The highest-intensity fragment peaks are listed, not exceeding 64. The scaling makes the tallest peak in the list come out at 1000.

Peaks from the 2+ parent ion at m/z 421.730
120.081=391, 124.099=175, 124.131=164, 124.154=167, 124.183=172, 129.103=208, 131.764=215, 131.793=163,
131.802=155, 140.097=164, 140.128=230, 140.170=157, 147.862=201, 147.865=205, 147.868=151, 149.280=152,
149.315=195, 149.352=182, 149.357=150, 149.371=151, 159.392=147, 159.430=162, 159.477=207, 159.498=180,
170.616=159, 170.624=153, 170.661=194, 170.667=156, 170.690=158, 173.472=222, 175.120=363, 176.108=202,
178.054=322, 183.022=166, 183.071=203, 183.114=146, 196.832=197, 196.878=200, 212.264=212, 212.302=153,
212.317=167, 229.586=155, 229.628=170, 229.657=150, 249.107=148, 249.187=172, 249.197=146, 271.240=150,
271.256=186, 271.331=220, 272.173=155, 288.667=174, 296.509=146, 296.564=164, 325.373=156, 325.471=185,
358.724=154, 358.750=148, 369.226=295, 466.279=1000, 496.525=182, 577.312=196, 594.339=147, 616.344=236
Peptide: FTQPPPR, 0.98
Calculated monoisotopic mass: 841.4446 Da
Backbone bonds with an ion: 5 of 6
From protein: DNA topoisomerase 1 (topA, Q1PYZ6)
Location: 461-467
Observed mass: 841.445 Da
Ion assignments:
120.081	Imm-F
175.120	y1
272.173	y2
369.226	y3
466.279	y4
577.312	y5-NH3
594.339	y5

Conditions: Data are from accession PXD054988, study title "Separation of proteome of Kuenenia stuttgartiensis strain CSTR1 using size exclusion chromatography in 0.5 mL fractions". Sample: Candidatus Kuenenia stuttgartensis. Recorded for this sample: run type: fraction series; strain: CSTR1; material: cell extract; extract: size exclusion fraction F4 (0.5 mL); fraction: F4. Digestion: trypsin. These are HCD spectra acquired on Orbitrap Fusion.